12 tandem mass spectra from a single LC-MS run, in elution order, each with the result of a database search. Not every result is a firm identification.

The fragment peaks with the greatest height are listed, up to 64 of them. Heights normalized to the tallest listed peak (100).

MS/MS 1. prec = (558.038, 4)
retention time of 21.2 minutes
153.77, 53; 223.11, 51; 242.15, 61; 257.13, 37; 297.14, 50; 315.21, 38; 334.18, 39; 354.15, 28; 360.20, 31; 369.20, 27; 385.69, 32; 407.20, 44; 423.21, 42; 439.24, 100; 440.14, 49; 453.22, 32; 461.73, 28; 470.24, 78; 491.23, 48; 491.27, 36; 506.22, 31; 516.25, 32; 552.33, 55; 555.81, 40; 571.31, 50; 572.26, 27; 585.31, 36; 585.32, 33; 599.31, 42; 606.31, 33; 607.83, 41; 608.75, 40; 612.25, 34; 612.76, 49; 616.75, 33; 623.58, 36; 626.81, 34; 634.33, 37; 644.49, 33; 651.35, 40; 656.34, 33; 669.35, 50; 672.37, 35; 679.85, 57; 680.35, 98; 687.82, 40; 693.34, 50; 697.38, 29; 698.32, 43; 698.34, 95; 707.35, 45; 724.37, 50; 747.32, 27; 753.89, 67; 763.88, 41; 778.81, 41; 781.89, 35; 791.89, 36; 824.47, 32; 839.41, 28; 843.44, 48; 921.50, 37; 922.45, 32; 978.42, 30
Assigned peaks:
ion	m/z
y3 +HGR	369.20
y4 +T	470.24
y9	921.50
y11²⁺ +HR	607.83
y12²⁺ +S	651.35
y13²⁺ +G	679.85
y15²⁺ +GF	781.89
y16²⁺ +N(+0.98)	839.41
b5	439.24
b6 +L	552.33
b7²⁺ +N(+0.98)	334.18
b8 +G	724.37
y4-NH3	453.22
y11-NH3²⁺	599.31
b8-NH3	707.35
b19-NH3²⁺	922.45
ID: RPAGGLN(+0.98)GFGSHRPASPVTHGR
Probability: 85%
Lower-ranked matches: none of these, 15%
Calculated monoisotopic mass: 2228.1311 Da

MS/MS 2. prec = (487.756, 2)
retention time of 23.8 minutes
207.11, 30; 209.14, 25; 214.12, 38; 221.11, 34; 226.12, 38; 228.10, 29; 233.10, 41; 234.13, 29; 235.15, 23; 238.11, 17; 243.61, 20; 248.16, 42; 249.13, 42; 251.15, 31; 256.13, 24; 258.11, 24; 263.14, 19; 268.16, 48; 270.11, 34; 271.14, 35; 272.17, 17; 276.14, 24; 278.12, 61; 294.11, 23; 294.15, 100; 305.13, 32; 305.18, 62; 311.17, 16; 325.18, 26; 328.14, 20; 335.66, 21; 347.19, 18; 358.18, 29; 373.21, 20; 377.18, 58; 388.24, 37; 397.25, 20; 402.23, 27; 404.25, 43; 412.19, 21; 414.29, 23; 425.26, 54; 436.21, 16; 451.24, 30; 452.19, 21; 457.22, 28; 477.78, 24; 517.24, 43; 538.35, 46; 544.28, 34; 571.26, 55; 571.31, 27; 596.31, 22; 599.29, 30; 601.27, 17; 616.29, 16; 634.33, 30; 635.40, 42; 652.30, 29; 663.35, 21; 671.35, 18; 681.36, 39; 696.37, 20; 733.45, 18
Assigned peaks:
ion	m/z
y2 +TK	248.16
y3 +G	305.18
y4 +V	404.25
y6 +YN	681.36
b3 +GHV	294.15
b4 +Y	457.22
b5 +N	571.26
b6²⁺ +V	335.66
y6-H2O	663.35
NVG internal	271.14
VYN internal	377.18
ID: GHVYNVGTK
Probability: 90%
Lower-ranked matches: nothing close
Calculated monoisotopic mass: 973.4981 Da
Peptide ends: one end was not made by the enzyme

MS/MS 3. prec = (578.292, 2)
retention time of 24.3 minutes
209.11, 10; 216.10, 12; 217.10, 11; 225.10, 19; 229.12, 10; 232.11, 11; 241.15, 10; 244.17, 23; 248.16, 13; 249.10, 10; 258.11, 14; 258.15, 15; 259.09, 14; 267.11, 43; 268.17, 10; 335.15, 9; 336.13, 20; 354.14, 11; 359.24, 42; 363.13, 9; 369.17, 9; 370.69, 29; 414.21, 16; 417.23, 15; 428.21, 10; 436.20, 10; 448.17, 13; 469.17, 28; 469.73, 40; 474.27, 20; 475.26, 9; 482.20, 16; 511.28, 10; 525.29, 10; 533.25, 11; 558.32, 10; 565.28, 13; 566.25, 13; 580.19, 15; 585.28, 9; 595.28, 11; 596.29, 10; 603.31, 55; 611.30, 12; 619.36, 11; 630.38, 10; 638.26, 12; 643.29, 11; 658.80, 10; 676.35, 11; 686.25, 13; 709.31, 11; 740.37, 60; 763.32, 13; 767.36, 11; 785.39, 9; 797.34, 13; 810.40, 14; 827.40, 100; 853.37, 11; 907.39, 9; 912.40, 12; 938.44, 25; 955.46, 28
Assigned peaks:
ion	m/z
y3 +LAR	359.24
y4 +D	474.27
y5 +E	603.31
y6 +H	740.37
y6²⁺	370.69
y7 +S	827.40
y7²⁺	414.21
y8 +Q	955.46
b7	797.34
y8-NH3	938.44
y8-NH3²⁺	469.73
SHE internal	354.14
SHED internal	469.17
QSHE internal	482.20
ID: SLQSHEDLAR
Probability: 99%
Lower-ranked matches: nothing close
Calculated monoisotopic mass: 1154.5680 Da
Peptide ends: one end was not made by the enzyme

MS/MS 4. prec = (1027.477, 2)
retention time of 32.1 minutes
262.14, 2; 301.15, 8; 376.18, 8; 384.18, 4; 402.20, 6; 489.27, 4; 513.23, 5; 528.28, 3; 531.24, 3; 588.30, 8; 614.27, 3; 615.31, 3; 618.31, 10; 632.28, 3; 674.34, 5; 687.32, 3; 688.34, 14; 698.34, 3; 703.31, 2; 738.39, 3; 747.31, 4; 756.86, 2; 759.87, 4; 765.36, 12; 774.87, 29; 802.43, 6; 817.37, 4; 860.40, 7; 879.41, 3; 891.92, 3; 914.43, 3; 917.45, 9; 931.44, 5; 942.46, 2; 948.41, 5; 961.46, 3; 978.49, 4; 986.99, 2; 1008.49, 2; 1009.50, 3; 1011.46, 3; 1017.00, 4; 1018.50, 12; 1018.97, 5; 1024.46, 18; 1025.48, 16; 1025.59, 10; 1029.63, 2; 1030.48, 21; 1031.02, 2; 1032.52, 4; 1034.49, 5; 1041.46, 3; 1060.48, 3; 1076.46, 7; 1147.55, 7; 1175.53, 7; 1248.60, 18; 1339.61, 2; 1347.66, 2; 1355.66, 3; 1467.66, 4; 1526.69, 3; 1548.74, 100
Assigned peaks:
ion	m/z
y6	588.30
y8 +ND	817.37
y9 +M	948.41
y10 +Q	1076.46
y11 +V	1175.53
y14 +STY	1526.69
b5	528.28
b6 +S	615.31
b9 +TYV	978.49
b7-H2O	698.34
b9-NH3	961.46
parent-NH3²⁺	1018.97
ID: SLAQQSTYVQMNDPSAGEK
Probability: 90%
Lower-ranked matches: nothing close
Calculated monoisotopic mass: 2052.9422 Da
Peptide ends: one end was not made by the enzyme

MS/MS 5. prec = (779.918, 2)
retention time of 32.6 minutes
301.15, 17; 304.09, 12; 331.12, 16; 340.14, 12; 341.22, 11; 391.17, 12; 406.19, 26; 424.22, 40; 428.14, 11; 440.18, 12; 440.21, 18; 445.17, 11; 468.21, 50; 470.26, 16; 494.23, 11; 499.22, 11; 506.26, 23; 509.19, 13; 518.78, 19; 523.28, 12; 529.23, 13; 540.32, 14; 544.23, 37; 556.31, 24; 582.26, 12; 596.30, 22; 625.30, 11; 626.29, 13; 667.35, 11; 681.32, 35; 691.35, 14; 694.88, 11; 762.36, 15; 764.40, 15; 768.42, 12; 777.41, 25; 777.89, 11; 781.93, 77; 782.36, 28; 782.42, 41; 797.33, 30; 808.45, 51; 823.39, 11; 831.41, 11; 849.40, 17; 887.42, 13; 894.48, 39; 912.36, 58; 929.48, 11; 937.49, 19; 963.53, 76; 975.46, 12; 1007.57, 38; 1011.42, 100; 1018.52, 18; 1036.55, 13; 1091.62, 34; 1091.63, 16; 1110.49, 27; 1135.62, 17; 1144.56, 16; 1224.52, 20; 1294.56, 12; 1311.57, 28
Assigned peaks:
ion	m/z
y3 +NYK	424.22
y4 +V	523.28
y8	963.53
y9 +K	1091.63
y12²⁺ +PAE	694.88
b5	468.21
b6 +K	596.30
b9 +PMI	937.49
b10 +V	1036.55
b10²⁺	518.78
b11 +V	1135.62
y4-NH3	506.26
a5	440.21
PMIVV internal	540.32
ID: (+26.02)-SGPAEKPMIVVNYK
Probability: 25%
Lower-ranked matches: none of these, 75%

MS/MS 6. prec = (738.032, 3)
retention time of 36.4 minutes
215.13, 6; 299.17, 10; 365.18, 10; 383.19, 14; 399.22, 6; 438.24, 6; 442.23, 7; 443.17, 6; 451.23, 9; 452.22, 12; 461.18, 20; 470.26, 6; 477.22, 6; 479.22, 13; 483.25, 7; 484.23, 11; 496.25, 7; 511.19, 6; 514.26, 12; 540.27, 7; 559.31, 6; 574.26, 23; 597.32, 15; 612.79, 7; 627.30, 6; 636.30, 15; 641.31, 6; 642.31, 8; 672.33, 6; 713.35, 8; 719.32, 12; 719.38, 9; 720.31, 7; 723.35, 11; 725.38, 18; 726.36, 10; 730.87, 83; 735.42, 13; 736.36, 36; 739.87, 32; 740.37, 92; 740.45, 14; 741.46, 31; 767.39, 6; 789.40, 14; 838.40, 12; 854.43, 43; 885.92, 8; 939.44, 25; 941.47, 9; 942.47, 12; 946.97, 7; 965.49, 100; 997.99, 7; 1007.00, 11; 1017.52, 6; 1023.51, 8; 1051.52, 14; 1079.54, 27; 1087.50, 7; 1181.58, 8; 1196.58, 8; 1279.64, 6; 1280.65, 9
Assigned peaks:
ion	m/z
y4	484.23
y5 +I	597.32
y5²⁺	299.17
y6 +Q	725.38
y7 +E	854.43
b5	559.31
b7 +TE	789.40
b9 +ID	1017.52
ID: SKELTTEIDNNIEQISSYK
Probability: 80%
Lower-ranked matches: none of these, 20%

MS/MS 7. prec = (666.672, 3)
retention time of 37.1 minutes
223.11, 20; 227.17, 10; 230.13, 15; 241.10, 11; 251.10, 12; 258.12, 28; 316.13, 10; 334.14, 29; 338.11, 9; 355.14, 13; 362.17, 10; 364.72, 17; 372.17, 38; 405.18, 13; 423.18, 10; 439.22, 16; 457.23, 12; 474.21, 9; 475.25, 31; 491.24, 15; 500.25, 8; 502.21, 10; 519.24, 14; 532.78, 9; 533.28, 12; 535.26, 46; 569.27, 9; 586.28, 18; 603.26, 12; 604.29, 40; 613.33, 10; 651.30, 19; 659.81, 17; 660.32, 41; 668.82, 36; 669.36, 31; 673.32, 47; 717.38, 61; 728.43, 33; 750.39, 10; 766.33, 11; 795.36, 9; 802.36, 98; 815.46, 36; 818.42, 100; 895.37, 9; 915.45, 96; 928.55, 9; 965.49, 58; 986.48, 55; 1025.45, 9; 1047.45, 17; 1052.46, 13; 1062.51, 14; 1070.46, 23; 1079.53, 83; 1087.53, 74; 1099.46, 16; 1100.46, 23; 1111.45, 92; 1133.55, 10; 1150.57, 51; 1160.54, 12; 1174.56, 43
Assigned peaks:
ion	m/z
y8	728.43
y8²⁺	364.72
y9 +S	815.46
y10 +I	928.55
b10	1070.46
b10-H2O	1052.46
ID: DKSEAIDN(-17.03)DVISPAVGSGIK
Probability: 35%
Lower-ranked matches: none of these, 65%

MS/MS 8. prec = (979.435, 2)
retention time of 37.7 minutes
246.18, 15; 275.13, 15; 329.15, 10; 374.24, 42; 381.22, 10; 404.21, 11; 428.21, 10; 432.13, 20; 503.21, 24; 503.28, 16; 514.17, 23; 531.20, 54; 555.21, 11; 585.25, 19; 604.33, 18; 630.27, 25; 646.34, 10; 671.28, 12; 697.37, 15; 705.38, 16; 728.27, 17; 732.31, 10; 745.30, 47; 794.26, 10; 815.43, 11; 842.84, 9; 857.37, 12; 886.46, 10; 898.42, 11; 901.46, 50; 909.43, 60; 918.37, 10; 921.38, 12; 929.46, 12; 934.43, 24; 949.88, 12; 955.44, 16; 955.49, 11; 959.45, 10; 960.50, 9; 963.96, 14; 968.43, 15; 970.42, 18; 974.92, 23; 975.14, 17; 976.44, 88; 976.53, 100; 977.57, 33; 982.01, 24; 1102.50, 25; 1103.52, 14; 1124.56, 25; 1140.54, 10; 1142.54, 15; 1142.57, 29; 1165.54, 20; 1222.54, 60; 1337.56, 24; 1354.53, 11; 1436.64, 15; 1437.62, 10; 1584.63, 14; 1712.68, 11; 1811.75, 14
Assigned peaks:
ion	m/z
y2 +VK	246.18
y3 +Q	374.24
y4 +E	503.28
y5 +T	604.33
y6 +T	705.38
b8	955.44
b9 +F	1102.50
b11 +C(+47.98)T	1354.53
b13 +TE	1584.63
b14 +Q	1712.68
b15 +V	1811.75
parent-H2O²⁺	970.42
ID: FQQDDAHIFC(+47.98)TTEQVK
Probability: 90%
Lower-ranked matches: nothing close
Calculated monoisotopic mass: 1956.8524 Da

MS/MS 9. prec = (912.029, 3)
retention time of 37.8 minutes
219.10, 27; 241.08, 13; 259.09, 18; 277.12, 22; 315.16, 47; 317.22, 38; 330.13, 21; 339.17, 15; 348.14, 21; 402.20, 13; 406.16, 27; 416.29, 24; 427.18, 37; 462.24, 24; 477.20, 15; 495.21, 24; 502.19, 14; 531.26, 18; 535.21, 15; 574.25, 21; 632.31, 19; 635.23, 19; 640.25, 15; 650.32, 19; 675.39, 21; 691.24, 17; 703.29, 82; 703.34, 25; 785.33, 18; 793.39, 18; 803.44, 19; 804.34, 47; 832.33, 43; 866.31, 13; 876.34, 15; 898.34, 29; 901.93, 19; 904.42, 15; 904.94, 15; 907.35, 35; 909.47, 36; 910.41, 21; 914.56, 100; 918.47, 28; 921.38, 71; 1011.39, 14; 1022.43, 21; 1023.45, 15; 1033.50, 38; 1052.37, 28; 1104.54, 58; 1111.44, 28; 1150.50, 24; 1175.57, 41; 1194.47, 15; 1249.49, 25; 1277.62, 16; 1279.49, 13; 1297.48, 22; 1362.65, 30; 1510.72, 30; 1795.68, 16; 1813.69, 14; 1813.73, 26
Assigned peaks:
ion	m/z
y2 +EA	219.10
y3 +E	348.14
y4 +F	495.21
y8	921.38
y9 +T	1022.43
y10 +Q	1150.50
b8	635.23
b11 +GSS	866.31
b13 +GE	1052.37
b16 +GTS	1297.48
b21	1813.69
y3-H2O	330.13
y4-H2O	477.20
b7-H2O	502.19
b21-H2O	1795.68
EFE internal	406.16
PEAE internal	427.18
EFEE internal	535.21
PEAEF internal	574.25
PEAEFE internal	703.29
ID: GSGSSGSDGSSGEGTSGTEQTPEAEFEEA
Probability: 90%
Lower-ranked matches: nothing close
Calculated monoisotopic mass: 2733.0645 Da
Peptide ends: one end was not made by the enzyme

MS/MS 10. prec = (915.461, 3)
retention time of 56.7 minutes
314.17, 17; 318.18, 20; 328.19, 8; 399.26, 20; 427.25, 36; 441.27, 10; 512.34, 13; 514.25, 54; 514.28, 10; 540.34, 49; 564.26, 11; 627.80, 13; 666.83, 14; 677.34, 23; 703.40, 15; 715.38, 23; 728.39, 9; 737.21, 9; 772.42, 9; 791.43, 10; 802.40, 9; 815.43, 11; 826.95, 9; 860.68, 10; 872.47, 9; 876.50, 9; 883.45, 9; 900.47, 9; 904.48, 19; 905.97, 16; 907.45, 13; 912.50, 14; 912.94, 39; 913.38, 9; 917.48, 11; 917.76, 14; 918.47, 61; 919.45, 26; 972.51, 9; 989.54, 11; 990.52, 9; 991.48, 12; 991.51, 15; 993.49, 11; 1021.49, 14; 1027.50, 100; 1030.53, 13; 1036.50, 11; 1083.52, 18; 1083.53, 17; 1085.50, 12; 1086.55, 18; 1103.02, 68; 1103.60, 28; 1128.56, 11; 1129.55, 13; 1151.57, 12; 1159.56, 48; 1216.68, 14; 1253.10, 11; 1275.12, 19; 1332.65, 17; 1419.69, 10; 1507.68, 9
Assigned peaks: none made
ID: unassigned

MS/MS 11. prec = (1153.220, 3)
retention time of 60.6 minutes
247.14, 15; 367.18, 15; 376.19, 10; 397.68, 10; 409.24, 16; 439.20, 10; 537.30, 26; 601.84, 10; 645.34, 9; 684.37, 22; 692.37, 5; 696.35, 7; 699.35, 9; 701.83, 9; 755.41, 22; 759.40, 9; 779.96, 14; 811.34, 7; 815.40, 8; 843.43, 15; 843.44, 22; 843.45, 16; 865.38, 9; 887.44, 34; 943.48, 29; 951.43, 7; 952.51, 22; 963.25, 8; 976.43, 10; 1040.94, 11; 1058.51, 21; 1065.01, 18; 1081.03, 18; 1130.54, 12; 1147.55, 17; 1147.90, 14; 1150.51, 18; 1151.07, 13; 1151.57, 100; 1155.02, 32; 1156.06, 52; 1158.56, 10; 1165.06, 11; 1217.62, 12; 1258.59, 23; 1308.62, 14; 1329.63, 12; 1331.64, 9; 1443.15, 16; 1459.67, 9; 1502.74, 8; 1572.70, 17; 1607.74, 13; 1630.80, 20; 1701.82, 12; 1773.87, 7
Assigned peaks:
ion	m/z
y3 +YVK	409.24
y4 +Q	537.30
y5 +F	684.37
y6 +A	755.41
y8 +TS	943.48
y9 +D	1058.51
y11 +EA	1258.59
y12 +A	1329.63
y14 +NE	1572.70
b6	645.34
b8 +NQ	887.44
b12	1331.64
b15 +AVE	1630.80
b16 +A	1701.82
parent-NH3³⁺	1147.55
FQY internal	439.20
ID: ISTETINQSEVEAVEAALNEAEADTSAFQYVK
Probability: 90%
Lower-ranked matches: nothing close
Calculated monoisotopic mass: 3456.6420 Da
Peptide ends: one end was not made by the enzyme

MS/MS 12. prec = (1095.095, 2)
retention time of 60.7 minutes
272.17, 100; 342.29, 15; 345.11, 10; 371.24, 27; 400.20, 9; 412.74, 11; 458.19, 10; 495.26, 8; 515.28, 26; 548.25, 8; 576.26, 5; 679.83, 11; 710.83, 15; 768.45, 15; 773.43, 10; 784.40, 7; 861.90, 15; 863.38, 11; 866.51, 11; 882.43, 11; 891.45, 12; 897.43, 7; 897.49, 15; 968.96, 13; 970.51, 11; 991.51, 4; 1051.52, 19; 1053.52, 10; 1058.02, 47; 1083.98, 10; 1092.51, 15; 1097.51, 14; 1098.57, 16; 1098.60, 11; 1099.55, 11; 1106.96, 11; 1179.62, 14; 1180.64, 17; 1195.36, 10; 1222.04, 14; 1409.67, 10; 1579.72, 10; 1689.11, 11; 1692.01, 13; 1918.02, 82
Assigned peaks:
ion	m/z
y2 +PR	272.17
y3 +V	371.24
y9	1051.52
y10 +K	1179.62
b7	768.45
b8 +E	897.49
b17	1918.02
ID: LLIEDLAELKPTIFC(+47.98)AVPR
Probability: 35%
Lower-ranked matches: none of these, 65%

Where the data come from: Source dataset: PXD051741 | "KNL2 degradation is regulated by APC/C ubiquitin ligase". This one is from Arabidopsis thaliana. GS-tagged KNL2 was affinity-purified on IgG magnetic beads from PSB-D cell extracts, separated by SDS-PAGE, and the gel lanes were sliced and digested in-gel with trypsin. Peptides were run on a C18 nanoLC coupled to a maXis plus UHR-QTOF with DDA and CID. The sample: extract: IgG bead affinity purification, in-gel tryptic digest. Enzyme: trypsin. MS/MS acquired on maXis.